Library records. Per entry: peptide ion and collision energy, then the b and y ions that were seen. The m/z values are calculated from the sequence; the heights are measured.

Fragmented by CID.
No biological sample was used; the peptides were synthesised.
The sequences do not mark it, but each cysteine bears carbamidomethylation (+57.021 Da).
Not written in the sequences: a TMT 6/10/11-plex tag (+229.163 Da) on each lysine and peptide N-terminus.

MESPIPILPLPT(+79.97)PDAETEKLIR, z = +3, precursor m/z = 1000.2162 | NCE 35
```text
361.211 (23) b1
379.776 (58) y4^2+
401.287 (23) y3
444.297 (47) y5^2+
490.253 (105) b2
494.821 (81) y6^2+
559.343 (47) y7^2+
577.285 (140) b3
594.861 (396) y8^2+
652.375 (35) y9^2+
674.338 (70) b4
700.901 (1000) y10^2+
758.545 (105) y4
787.422 (570) b5
791.408 (709) y11^2+
839.934 (396) y12^2+
884.475 (105) b6
887.588 (186) y5
896.476 (721) y13^2+
945.003 (500) y14^2+
988.635 (35) y6
1001.545 (12) y15^2+
1058.087 (151) y16^2+
1106.613 (128) y17^2+
1110.643 (628) b8
1117.678 (12) y7
1163.155 (93) y18^2+
1188.715 (116) y8
1207.696 (128) b9
1211.682 (81) y19^2+
1255.198 (58) y20^2+
1299.681 (23) b19^2+
1303.742 (47) y9
1319.719 (70) y21^2+
1320.780 (605) b10
1356.223 (35) b20^2+
1400.795 (128) y10
1412.765 (105) b21^2+
1417.833 (23) b11
1581.809 (93) y11
1598.847 (23) b12
1678.861 (70) y12
1791.946 (35) y13
1810.926 (47) b14
1888.998 (23) y14
```

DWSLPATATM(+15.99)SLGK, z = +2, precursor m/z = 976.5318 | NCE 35
```text
345.197 (143) b1
376.276 (71) y1
433.297 (143) y2
531.276 (143) b2
546.381 (71) y3
618.308 (536) b3
633.413 (107) y4
731.393 (1000) b4
828.445 (36) b5
881.496 (71) y6
899.482 (143) b6
952.534 (71) y7
1000.530 (107) b7
1053.581 (143) y8
1071.567 (107) b8
1124.618 (36) y9
1172.615 (71) b9
1221.671 (1000) y10
1334.755 (107) y11
1421.787 (107) y12
1519.766 (36) b12
1576.788 (36) b13
1607.866 (107) y13
```

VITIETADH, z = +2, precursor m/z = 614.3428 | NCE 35
```text
271.104 (140) y2
329.239 (80) b1
342.141 (30) y3
343.161 (20) y6^2+
442.323 (80) b2
443.188 (190) y4
543.370 (170) b3
572.231 (40) y5
656.454 (170) b4
685.315 (20) y6
785.497 (390) b5
786.363 (200) y7
886.545 (170) b6
899.447 (60) y8
957.582 (160) b7
1072.609 (1000) b8
```

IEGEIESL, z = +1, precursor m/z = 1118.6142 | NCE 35
```text
343.254 (60) b1
472.297 (230) b2
529.318 (90) b3
658.361 (790) b4
771.445 (510) b5
776.367 (10) y7
900.488 (1000) b6
987.520 (480) b7
```